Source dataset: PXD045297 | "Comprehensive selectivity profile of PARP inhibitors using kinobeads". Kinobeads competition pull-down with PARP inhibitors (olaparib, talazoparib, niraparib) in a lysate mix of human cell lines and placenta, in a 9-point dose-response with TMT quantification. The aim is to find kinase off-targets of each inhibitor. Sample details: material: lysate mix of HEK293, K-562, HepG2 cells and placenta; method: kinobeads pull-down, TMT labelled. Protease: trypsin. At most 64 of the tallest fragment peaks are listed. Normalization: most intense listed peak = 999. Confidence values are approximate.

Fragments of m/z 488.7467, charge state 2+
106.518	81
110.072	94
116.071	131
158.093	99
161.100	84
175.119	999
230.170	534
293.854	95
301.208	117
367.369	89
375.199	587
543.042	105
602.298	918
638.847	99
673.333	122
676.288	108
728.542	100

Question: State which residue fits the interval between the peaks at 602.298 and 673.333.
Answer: Here the gap is 71.035, a match for alanine (A) with its residue mass of 71.037.

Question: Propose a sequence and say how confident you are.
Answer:
- [TMT6plex]-AADDAER | 0.90

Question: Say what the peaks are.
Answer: 175.119 [y1], 375.199 [y3], 676.288 [y6], 301.208 [b1], 602.298 [b4], 673.333 [b5], 158.093 [y1-NH3], 230.170 [tag ion]

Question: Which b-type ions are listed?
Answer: b1, b4 and b5.

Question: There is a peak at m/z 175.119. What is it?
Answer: The identity of the m/z 175.119 peak is y1: the last residue (R), charge 1+.